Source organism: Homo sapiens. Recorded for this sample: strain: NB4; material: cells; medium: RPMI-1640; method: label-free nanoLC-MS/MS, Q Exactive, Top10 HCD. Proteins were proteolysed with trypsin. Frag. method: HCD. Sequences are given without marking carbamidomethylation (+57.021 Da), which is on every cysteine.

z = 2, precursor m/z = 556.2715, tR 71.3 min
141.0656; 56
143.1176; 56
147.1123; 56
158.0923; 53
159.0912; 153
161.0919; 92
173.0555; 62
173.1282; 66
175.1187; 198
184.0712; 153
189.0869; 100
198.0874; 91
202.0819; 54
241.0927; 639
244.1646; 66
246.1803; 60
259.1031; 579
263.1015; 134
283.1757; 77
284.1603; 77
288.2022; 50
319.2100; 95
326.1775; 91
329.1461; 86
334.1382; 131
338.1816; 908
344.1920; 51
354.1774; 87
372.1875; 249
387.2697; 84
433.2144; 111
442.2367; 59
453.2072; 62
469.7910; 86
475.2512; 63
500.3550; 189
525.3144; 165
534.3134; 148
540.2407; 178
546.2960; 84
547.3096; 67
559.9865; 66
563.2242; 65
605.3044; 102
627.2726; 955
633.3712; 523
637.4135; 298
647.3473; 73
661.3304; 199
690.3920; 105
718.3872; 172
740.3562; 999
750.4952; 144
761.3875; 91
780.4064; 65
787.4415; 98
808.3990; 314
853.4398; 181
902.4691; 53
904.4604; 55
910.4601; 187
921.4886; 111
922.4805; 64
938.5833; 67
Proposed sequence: (+43.01)-GTGLLSSDYR (almost certain)
Modified residues: carbamylation on the N-terminus
Chemical formula: C46H74N14O18
Calculated mass: 1110.5306 Da
Mass error: -1.9 ppm
Observed mass: 1110.528 Da
Order taken from the database: G1-T2
Annotated peaks: y1-NH3 = 158.0923 | y1 = 175.1187 | b2-H2O = 184.0712 | b2 = 202.0819 | b3-H2O = 241.0927 | b3 = 259.1031 | y2 = 338.1816 | a4 = 344.1920 | b4-H2O = 354.1774 | b4 = 372.1875 | y3 = 453.2072 | y4 = 540.2407 | y5 = 627.2726 | y6 = 740.3562 | y7 = 853.4398 | y8 = 910.4601